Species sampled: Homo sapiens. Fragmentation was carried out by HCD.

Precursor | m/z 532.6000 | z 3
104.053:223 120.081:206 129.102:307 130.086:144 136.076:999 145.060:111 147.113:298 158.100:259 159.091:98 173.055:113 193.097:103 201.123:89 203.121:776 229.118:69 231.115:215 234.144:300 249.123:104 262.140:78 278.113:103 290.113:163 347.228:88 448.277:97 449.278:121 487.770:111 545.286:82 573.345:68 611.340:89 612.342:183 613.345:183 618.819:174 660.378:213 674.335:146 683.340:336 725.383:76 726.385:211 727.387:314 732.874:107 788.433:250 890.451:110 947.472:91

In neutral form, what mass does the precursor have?
Evaluating 3 × (m/z − 1.00728) gives 1594.778 Da.

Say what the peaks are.
a2 = 203.121 | y12++ = 683.340 | y1-H2O = 129.102 | y1 = 147.113 | y7 = 788.433 | Imm-M = 104.053 | b2 = 231.115 | y6 = 660.378 | Imm-F = 120.081 | y11++ = 618.819 | y12-H2O++ = 674.335 | y1-NH3 = 130.086 | y9++ = 487.770 | y13++ = 732.874 | y2-NH3 = 201.123 | y10++ = 545.286 | int(VE) = 229.118 | y5 = 573.345

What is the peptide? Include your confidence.
MVEFDSVQSAQRAK 99%

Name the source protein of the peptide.
Heterogeneous nuclear ribonucleoprotein L (HNRNPL, P14866), residues 235 to 248.

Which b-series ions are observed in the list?
b2.